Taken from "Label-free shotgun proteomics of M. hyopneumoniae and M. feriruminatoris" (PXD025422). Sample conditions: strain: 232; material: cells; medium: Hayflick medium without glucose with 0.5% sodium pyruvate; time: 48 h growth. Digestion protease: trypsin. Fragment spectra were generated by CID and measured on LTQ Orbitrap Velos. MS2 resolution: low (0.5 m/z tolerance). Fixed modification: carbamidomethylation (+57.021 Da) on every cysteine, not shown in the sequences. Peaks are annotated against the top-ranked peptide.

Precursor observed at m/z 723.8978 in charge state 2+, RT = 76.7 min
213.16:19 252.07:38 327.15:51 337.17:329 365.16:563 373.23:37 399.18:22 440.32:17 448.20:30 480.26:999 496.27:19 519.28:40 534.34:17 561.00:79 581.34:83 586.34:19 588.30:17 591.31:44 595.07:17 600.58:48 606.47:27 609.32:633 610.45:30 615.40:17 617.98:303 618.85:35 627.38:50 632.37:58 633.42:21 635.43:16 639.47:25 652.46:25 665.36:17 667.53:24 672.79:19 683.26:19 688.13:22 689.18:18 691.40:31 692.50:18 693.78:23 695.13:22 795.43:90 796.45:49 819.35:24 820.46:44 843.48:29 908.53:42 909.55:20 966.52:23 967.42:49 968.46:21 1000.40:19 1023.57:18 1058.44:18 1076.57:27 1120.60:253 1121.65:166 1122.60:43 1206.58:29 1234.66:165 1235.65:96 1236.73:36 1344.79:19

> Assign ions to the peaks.
448.20 y4
519.28 y5 +A
632.37 y6 +I
795.43 y7 +Y
908.53 y8 +L
1120.60 y10 +PD
561.00 y10^2
1234.66 y11 +N
617.98 y11^2
667.53 y12^2 +V
213.16 b2 +IV
327.15 b3 +N
652.46 b6 +PDL
633.42 y6 13C
796.45 y7 13C
909.55 y8 13C
1121.65 y10 13C
1235.65 y11 13C

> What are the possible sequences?
IVNPDLYIADVSK (very strong, 99%)

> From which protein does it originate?
DNA-directed RNA polymerase subunit alpha (rpoA, Q601I9, Mesomycoplasma hyopneumoniae), residues 126 to 138.

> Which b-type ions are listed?
b2, b3 and b6.

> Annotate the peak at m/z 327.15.
The peak at m/z 327.15 belongs to b3, i.e. the first 3 residues (IVN), charge 1+.